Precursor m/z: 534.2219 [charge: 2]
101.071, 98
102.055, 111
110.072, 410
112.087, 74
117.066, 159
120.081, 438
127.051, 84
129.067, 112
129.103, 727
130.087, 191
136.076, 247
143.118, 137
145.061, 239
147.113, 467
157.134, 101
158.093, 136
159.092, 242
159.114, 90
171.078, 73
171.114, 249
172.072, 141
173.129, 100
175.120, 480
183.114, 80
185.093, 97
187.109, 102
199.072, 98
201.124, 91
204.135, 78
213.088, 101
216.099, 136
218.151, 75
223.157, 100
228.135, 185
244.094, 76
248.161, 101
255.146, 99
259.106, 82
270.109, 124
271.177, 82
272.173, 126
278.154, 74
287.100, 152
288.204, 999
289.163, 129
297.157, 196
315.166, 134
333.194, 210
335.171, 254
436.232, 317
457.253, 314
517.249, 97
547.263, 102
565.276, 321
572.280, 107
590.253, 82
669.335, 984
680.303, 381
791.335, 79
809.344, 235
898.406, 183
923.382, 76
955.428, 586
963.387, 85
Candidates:
  SGNEDEFRN: secure, 99%
PTMs: none; Elemental formula: C42H62N14O19; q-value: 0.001; Peptide ends: one end was not made by the enzyme
Fragment assignments:
- immonium F, 120.08
- y5, 680.30
- y4, 565.28
- y3, 436.23
- b2, 145.06
- y6, 809.34
- a2, 117.07
- y2, 289.16
- immonium E, 102.06
- y4-H2O, 547.26
- y8-NH3, 963.39
- b2-H2O, 127.05
- b3, 259.11
- y6-H2O, 791.34
- y7, 923.38
- immonium R-NH3, 112.09

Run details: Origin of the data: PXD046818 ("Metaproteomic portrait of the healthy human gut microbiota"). Sample details: organism: human gut metagenome; material: feces; clinical group: healthy. Digestion was done with trypsin. Acquisition: HCD on orbitrap.